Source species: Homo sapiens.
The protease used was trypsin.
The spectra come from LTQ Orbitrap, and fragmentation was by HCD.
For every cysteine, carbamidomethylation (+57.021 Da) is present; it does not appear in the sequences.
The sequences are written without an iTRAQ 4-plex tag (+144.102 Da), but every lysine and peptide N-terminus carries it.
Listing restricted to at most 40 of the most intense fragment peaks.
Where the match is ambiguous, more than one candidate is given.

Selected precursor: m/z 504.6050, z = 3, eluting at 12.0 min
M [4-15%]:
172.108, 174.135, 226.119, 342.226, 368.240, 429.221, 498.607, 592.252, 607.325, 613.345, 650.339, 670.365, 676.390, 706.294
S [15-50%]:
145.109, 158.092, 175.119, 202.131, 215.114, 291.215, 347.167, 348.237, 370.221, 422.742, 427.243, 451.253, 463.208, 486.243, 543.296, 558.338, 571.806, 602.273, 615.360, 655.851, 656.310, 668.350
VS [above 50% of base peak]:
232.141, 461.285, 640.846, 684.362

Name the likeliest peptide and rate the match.
GPAGPSGPAGKDGR
Estimated confidence: strong

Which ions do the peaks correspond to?
m/z 145.109: cleaved tag
m/z 158.092: y1-NH3
m/z 174.135: a1
m/z 175.119: y1
m/z 202.131: b1
m/z 215.114: y2-NH3
m/z 226.119: int. PAG
m/z 232.141: y2
m/z 342.226: a3
m/z 347.167: y3
m/z 370.221: b3
m/z 422.742: y7++
m/z 427.243: b4
m/z 451.253: y8++
m/z 498.607: p-H2O+++
m/z 543.296: y10++
m/z 571.806: y11++
m/z 607.325: y12++
m/z 613.345: int. PAGKD
m/z 640.846: b12++
m/z 650.339: b7-H2O
m/z 655.851: y13++
m/z 668.350: b7
m/z 670.365: int. PAGKDG
m/z 676.390: y5

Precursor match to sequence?
The calculated m/z equals 504.6105; accordingly, the error equals -10.8 ppm.